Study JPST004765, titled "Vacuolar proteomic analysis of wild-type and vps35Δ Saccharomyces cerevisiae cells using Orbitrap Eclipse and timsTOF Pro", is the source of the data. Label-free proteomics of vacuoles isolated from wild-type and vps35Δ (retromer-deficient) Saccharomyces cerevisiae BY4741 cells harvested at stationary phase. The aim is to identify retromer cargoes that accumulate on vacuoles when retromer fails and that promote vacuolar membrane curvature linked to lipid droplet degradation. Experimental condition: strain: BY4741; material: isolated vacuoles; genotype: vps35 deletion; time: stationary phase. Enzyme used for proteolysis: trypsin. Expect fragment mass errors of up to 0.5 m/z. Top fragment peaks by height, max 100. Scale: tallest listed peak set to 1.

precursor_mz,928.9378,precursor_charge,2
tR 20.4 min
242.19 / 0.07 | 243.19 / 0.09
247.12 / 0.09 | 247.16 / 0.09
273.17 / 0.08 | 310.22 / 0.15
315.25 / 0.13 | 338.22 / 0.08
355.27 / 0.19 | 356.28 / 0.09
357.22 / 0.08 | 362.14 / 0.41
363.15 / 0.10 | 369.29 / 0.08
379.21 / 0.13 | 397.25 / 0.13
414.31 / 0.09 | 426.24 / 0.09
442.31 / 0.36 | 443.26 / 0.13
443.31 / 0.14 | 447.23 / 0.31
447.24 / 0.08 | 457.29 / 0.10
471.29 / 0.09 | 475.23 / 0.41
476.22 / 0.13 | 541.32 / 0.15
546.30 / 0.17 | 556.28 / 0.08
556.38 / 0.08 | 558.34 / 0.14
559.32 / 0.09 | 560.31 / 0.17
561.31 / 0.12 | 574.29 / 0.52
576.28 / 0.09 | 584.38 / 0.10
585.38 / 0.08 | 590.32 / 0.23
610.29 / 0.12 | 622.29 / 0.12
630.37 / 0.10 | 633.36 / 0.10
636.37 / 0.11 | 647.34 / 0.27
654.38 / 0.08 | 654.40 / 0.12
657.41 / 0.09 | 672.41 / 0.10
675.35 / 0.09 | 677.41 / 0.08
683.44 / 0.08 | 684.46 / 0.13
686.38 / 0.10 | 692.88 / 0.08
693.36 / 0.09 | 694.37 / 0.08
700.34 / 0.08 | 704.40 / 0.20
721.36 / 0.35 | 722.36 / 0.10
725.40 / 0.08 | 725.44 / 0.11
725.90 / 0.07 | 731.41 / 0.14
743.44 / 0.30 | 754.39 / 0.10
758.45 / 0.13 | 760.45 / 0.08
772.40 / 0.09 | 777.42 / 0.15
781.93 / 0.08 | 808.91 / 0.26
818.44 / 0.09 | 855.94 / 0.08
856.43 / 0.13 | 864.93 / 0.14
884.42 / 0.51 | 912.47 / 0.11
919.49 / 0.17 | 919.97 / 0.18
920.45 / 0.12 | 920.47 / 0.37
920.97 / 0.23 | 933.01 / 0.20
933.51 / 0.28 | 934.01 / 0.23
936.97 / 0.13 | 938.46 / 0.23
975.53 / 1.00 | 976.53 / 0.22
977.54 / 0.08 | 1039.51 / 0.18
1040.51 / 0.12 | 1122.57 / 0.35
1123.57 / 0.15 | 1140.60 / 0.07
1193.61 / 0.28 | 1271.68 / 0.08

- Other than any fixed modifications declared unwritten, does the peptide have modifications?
  No, none to report.

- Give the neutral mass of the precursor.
  1855.861 Da; that is (m/z − 1.00728) times 2.

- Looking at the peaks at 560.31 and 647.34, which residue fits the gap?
  For a gap of 87.03, the match is serine (S), with residue mass 87.03.

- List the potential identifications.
  GALLSDFNTGSFSYSYK
Confidence: 99%

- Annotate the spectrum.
  y2+ at 310.22, y3+ at 397.25, y4+ at 560.31, y5+ at 647.34, y8+ at 938.46, y9+ at 1039.51, y15++ at 864.93, b3+ at 242.19, b4+ at 355.27, b5+ at 442.31, b7+ at 704.40, b8+ at 818.44, b9+ at 919.49, y3-H2O+ at 379.21, y6-NH3+ at 777.42, b7-H2O+ at 686.38, b12-NH3+ at 1193.61, a5+ at 414.31, p-H2O++ at 919.97, b5+ isotope at 443.26, y9+ isotope at 1040.51

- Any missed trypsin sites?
  Missed sites: 0.

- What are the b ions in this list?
  b3, b4, b5, b7, b8 and b9.